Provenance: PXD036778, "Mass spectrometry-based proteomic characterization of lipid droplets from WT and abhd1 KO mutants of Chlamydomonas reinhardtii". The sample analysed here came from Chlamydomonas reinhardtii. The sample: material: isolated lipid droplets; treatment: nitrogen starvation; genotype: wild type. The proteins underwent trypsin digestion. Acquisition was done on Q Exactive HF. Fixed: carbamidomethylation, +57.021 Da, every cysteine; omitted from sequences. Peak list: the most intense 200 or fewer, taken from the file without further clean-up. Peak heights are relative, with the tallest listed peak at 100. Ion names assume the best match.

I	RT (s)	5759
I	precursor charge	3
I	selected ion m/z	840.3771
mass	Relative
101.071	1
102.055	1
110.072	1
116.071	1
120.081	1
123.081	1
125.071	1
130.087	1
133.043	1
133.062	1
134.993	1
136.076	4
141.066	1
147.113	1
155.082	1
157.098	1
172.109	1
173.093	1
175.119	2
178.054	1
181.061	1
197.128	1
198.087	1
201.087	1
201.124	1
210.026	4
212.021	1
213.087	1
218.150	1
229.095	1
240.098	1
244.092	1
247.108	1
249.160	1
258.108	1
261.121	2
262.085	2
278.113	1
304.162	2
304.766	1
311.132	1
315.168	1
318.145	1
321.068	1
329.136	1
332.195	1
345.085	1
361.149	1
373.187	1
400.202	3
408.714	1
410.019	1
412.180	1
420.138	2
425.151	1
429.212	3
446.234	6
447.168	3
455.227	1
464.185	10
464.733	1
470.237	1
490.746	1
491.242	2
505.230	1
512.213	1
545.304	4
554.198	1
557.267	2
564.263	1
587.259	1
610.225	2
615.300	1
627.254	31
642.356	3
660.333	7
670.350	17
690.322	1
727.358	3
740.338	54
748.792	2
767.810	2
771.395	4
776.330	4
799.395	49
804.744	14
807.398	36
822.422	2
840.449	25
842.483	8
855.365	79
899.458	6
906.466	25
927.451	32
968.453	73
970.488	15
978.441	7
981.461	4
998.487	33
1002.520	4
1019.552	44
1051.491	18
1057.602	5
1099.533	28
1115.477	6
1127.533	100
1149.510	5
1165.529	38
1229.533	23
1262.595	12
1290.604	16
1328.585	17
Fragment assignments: 175.119 = y1 | 304.162 = y2 | 464.185 = y3 | 627.254 = y4 | 740.338 = y5 | 855.365 = y6 | 968.453 = y7 | 1115.477 = y8 | 1229.533 = y9 | 470.237 = b4 | 557.267 = b5 | 670.350 = b6 | 799.395 = b7 | 400.202 = b7++ | 927.451 = b8 | 998.487 = b9 | 1127.533 = b10 | 564.263 = b10++ | 1290.604 = b11 | 776.330 = b13++ | 447.168 = y3-NH3 | 610.225 = y4-NH3 | 1051.491 = y8-CH4SO | 1165.529 = y9-CH4SO | 1328.585 = y10-CH4SO | 455.227 = b8-H2O++ | 981.461 = b9-NH3 | 490.746 = b9-H2O++ | 491.242 = b9-NH3++ | 157.098 = a2 | 642.356 = a6 | 771.395 = a7 | 899.458 = a8 | 970.488 = a9 | 1099.533 = a10 | 1262.595 = a11 | 173.093 = internal AE-CO | 201.087 = internal AE | 201.124 = internal SL | 240.098 = internal EQ-H2O | 258.108 = internal EQ | 262.085 = internal NM[Oxidation] | 278.113 = internal YN | 425.151 = internal YNM[Oxidation] | 101.071 = immonium Q | 102.055 = immonium E | 133.043 = immonium C(cam) | 136.076 = immonium Y
Likeliest peptide: SPRESLEQAEYNM[Oxidation]LDLYCER [very strong]
PTMs: oxidation on M13
Monoisotopic mass: 2518.1104 Da
Mass error: -0.4 ppm
Backbone bonds with an ion: 16 of 19
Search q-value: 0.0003
Source protein: Uncharacterized protein (CHLRE_09g398700v5, A0A2K3DCZ6)
Species: Chlamydomonas reinhardtii
Neutral mass: 2518.109 Da
Stretches of unproven order: S1-E4